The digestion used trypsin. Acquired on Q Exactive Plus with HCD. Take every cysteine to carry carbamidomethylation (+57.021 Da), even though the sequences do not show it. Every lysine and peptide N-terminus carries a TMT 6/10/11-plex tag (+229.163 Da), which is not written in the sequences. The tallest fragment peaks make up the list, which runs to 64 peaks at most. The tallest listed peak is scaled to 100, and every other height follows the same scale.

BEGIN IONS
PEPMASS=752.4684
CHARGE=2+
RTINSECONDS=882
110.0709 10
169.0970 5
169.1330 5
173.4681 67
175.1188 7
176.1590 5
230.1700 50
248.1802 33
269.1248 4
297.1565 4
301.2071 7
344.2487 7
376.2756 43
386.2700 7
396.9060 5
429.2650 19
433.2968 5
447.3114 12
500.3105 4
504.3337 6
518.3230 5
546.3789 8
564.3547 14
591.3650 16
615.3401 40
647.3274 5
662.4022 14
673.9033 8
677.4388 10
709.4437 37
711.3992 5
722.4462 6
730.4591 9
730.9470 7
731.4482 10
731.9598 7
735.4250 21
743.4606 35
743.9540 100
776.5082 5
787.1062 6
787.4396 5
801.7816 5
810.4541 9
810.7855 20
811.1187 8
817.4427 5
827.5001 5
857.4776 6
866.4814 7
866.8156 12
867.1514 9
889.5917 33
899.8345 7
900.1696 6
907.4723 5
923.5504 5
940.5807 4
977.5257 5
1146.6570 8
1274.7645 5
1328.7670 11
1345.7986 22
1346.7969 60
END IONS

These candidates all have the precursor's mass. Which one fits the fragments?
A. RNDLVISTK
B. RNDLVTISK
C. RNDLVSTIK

The answer is RNDLVISTK, option A. Matching the b and y ions to the spectrum gives 10 for A, 8 for B and 8 for C.

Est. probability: 99%
Annotation: {"743.9540": "prec-NH3++", "230.1700": "tag ion", "376.2756": "y1", "615.3401": "b3", "743.4606": "prec-H2O++", "889.5917": "y6", "564.3547": "y3", "677.4388": "y4", "386.2700": "b1", "711.3992": "b4-NH3", "923.5504": "b6-NH3", "776.5082": "y5", "827.5001": "b5", "500.3105": "b2", "940.5807": "b6"}